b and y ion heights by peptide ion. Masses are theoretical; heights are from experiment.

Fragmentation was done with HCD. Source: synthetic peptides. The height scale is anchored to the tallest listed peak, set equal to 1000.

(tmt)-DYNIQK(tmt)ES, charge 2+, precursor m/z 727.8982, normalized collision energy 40
Mz 1110.5992 Int 100 [y7+], Mz 947.5359 Int 100 [y6+], Mz 863.4460 Int 380 [b5+], Mz 833.4930 Int 110 [y5+], Mz 735.3875 Int 420 [b4+],
Mz 720.4089 Int 340 [y4+], Mz 675.3769 Int 190 [b7++], Mz 622.3034 Int 1000 [b3+], Mz 610.8556 Int 140 [b6++], Mz 592.3503 Int 270 [y3+],
Mz 508.2605 Int 310 [b2+], Mz 345.1971 Int 930 [b1+]

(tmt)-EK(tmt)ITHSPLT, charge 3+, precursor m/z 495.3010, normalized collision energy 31
Mz 930.6024 Int 10 [b4+], Mz 682.9188 Int 40 [b8++], Mz 626.3767 Int 20 [b7++], Mz 577.8503 Int 1000 [b6++], Mz 563.3451 Int 100 [y8++],
Mz 534.3343 Int 560 [b5++], Mz 465.8049 Int 190 [b4++], Mz 417.2344 Int 50 [y4+], Mz 415.2810 Int 30 [b3++], Mz 358.7390 Int 20 [b2++],
Mz 330.2024 Int 190 [y3+], Mz 233.1496 Int 40 [y2+], Mz 120.0655 Int 60 [y1+]

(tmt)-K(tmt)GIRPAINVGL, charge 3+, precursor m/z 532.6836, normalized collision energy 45
Mz 1308.8516 Int 21 [b8+], Mz 1081.7246 Int 21 [b6+], Mz 1010.6875 Int 42 [b5+], Mz 757.5336 Int 52 [b3+], Mz 732.9744 Int 31 [b10++],
Mz 704.4636 Int 31 [b9++], Mz 654.9294 Int 1000 [b8++], Mz 644.4496 Int 31 [b2+], Mz 597.9080 Int 312 [b7++], Mz 587.4281 Int 73 [b1+],
Mz 541.3660 Int 438 [b6++], Mz 505.8474 Int 146 [b5++], Mz 457.3210 Int 271 [b4++], Mz 379.2704 Int 156 [b3++], Mz 322.7284 Int 62 [b2++],
Mz 294.2177 Int 52 [b1++], Mz 288.1918 Int 21 [y3+], Mz 189.1234 Int 479 [y2+], Mz 132.1019 Int 667 [y1+]